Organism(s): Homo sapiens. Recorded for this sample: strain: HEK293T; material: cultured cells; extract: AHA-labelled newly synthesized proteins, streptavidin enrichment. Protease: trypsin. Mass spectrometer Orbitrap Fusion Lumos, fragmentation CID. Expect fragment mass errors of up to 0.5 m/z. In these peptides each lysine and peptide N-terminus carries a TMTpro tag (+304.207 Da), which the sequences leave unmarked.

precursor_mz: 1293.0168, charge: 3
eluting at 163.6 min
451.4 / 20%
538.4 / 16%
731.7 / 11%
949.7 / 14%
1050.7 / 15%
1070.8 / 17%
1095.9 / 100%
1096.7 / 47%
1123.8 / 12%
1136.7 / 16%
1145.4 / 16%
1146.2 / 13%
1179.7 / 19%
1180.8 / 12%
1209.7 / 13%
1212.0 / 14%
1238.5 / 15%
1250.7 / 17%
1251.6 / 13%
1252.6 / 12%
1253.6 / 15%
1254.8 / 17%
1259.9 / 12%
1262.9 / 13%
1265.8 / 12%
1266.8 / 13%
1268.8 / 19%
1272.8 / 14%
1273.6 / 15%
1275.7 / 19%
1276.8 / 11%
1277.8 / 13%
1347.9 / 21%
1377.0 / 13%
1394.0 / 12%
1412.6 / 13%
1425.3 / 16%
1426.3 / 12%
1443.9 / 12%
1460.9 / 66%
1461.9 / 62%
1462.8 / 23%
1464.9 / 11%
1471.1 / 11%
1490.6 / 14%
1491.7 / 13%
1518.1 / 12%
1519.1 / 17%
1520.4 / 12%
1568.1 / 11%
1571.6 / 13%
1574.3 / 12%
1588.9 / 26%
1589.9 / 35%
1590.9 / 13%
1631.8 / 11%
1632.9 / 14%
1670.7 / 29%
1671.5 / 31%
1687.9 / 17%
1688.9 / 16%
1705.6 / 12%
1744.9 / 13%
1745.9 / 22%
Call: YLLGNNSSEDSFLFANIVQPLAETGLQLSK
Estimated confidence: 90%
Elemental formula: C163[13C]14H280N38[15N]4O54
Theoretical neutral mass: 3876.0806 Da
Mass error: -13.4 ppm
Share of listed intensity explained: 44%
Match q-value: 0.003
From protein: Acyl-CoA dehydrogenase family member 11 (ACAD11, Q709F0)
Species: Homo sapiens
Measured neutral mass: 3876.029 Da
Residues the ladder does not order: L2-F12, F14-I17, P20-L21, G25-L28
Peak identities: 451.4 y1; 538.4 y2; 949.7 y6; 1050.7 y7; 1179.7 y8; 1250.7 y9; 1460.9 y11; 1588.9 y12; 1687.9 y13; 1123.8 y18++; 1705.6 y29++; 1631.8 b12; 1744.9 b13; 1095.9 b17++; 1145.4 b18++; 1464.9 b24++; 1670.7 b28++; 1180.8 y8 isotope; 1251.6 y9 isotope; 1461.9 y11 isotope; 1632.9 b12 isotope; 1688.9 y13 isotope